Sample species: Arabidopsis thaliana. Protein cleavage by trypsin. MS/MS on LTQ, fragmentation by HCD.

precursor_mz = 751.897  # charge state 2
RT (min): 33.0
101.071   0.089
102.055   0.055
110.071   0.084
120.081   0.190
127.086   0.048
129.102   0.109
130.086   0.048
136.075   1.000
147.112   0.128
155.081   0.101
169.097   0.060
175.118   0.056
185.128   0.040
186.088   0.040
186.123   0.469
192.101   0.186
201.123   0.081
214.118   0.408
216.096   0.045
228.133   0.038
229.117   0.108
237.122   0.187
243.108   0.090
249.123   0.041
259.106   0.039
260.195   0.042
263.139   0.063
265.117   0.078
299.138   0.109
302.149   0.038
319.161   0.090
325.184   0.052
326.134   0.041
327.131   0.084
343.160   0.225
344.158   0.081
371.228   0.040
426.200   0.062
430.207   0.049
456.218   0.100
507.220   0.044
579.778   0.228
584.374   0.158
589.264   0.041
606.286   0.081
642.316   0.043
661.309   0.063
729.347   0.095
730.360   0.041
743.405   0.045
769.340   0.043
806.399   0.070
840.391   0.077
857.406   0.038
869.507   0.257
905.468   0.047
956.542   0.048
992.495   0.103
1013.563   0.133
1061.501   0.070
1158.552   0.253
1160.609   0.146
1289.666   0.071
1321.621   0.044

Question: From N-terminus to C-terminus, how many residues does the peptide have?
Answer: It contains 14 residues.

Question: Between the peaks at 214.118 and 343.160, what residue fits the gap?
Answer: The interval measures 129.042 and matches glutamate (E), residue mass 129.043.

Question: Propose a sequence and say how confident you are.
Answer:
- NVEFGSPSTPVQIK | 99%

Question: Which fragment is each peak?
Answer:
| m/z | ion |
|---|---|
| 101.071 | imm(Q) |
| 102.055 | imm(E) |
| 120.081 | imm(F) |
| 129.102 | y1-H2O |
| 130.086 | y1-NH3 |
| 147.112 | y1 |
| 186.123 | a2 |
| 214.118 | b2 |
| 260.195 | y2 |
| 325.184 | internal-PVQ |
| 326.134 | b3-NH3 |
| 343.160 | b3 |
| 371.228 | y3-NH3 |
| 584.374 | y5 |
| 869.507 | y8 |
| 956.542 | y9 |
| 1013.563 | y10 |
| 1289.666 | y12 |
Likely also present: YTGGQVYYYPGFQSSVHGDK (3+, m/z 751.68): b2 265.117, y3 319.161, y4 456.218, b5 507.220, b6 606.286, y6 642.316, y7 729.347, y8 857.406, y10 1061.501, y11 1158.552, y12 1321.621